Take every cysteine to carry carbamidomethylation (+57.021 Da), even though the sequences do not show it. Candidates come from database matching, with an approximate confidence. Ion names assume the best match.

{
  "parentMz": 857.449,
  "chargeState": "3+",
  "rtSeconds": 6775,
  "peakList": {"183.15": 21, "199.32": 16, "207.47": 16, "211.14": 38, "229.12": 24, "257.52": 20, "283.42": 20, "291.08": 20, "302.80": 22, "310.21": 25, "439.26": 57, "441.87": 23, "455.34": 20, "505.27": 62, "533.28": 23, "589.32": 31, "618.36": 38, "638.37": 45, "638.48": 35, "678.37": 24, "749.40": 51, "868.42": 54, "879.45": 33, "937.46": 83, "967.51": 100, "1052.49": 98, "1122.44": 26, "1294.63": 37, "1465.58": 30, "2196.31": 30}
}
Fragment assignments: 505.27 y4; 618.36 y5; 749.40 y6; 937.46 y8; 1052.49 y9; 1294.63 y11; 868.42 b8; 967.51 b9; 589.32 b11(2+); 183.15 int PL-CO; 211.14 int PL; 229.12 int VE; 310.21 int VPL; 439.26 int PLVE
Candidates:
- DGHLLFGQVPLVEIDGMMLTQTR	very likely
Modified residues: none
Molecular formula: C113H184N30O34S2
Calculated mass: 2569.3033 Da
Cleavages seen: 9 of 22
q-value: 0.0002
Species: Mus musculus
Residues whose order the peaks leave open: D1-Q8, P10-L11, E13-I14, G16-M17, T20-R23

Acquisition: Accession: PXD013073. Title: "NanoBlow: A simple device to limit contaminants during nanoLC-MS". The sample analysed here came from Mus musculus. For digestion, trypsin was used. The fragmentation method was HCD, and the measurements were made on Q Exactive.